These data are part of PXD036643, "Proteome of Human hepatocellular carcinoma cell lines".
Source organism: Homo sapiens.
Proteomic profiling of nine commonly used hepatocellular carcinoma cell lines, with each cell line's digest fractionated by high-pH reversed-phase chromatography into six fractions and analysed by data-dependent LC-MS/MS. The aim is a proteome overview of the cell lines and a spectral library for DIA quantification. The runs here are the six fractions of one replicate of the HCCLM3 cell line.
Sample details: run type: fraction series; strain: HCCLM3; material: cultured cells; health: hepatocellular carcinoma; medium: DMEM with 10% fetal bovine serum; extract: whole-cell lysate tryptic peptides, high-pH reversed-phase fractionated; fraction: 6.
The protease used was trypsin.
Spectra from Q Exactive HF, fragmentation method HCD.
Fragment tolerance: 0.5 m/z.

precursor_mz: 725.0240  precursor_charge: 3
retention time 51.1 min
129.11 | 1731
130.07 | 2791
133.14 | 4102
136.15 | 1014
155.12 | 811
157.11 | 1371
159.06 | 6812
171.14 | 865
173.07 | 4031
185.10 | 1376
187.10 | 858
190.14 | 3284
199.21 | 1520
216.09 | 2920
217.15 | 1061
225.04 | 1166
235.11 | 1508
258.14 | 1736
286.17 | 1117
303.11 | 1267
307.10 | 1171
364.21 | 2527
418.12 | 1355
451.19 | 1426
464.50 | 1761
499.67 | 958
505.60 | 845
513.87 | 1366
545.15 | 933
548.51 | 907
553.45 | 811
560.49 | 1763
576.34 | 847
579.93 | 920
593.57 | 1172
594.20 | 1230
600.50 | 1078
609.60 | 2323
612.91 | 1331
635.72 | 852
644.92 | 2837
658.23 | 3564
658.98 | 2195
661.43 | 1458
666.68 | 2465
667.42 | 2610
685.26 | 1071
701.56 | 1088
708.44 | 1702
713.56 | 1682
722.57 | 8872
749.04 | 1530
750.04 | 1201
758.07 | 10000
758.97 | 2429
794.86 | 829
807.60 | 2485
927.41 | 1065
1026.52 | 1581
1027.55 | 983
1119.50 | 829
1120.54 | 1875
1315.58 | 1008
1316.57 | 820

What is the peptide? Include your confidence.
LLHSPHQNVC[Carbamidomethyl]EQAVWALGN [99%]

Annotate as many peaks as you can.
758.07	b13++
722.57	b12++
159.06	immonium W
133.14	y1+
173.07	y2-NH3+
658.23	b11++
190.14	y2+
667.42	b6-H2O+
364.21	b3+
807.60	b14++
560.49	y5+
464.50	b8++
1026.52	b9+
749.04	b13-H2O++
199.21	a2+
451.19	b4+
513.87	b9++
303.11	y3+
594.20	b10++
286.17	y3-NH3+
685.26	b6+
927.41	b8+
1315.58	b11+
1027.55	b9+ iso1
548.51	b5+
1316.57	b11+ iso1

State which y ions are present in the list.
y1, y2, y3 and y5.

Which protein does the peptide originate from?
Importin subunit alpha-3 (KPNA4, O00629), residues 165 to 183.

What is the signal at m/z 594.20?
The annotation at m/z 594.20 is b10++, which stands for the first 10 residues (LLHSPHQNVC), charge 2+.

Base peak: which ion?
m/z 758.07 represents b13++, namely the first 13 residues (LLHSPHQNVCEQA), charge 2+.